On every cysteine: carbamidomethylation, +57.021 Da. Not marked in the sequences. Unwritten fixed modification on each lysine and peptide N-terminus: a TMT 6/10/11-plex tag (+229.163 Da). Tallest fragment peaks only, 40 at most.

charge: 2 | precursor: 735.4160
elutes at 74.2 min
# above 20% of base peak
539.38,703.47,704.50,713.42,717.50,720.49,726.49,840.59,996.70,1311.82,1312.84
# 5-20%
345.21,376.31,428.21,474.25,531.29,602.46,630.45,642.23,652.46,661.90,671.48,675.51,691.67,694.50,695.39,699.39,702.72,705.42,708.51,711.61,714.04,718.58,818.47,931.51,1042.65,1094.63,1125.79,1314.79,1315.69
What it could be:
1. DEGVTSLYK - confident, 99%
Modified residues: only the fixed ones; Elemental formula: C60[13C]8H110N12[15N]2O21; Calculated mass: 1468.8179 Da; Mass error: -0.3 ppm; Bond coverage: 7 of 8; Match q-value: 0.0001; Protein's organism: Homo sapiens; Neutral mass: 1468.817 Da
Ion assignments: 703.47 a5 | 726.49 precursor-H2O²⁺ | 713.42 b5-H2O | 840.59 y5 | 539.38 y2 | 996.70 y7 | 630.45 b4 | 376.31 y1 | 1094.63 b8 | 345.21 b1 | 474.25 b2 | 1125.79 y8 | 931.51 b7 | 531.29 b3 | 652.46 y3 | 818.47 b6

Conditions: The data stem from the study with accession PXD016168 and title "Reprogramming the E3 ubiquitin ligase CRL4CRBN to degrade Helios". The sample derives from Homo sapiens. Sample conditions: run type: fraction series; strain: Jurkat; material: cells; health: T-cell acute lymphoblastic leukemia cell line; time: 4 hours; tmt channels: vehicle (DMSO) x3, ALV1 1 µM, ALV2 1 µM; fraction: 21. Proteolysis was carried out with trypsin. Instrument: Orbitrap Fusion Lumos, CID. Fragments were measured at unit resolution, so match them within 0.5 m/z.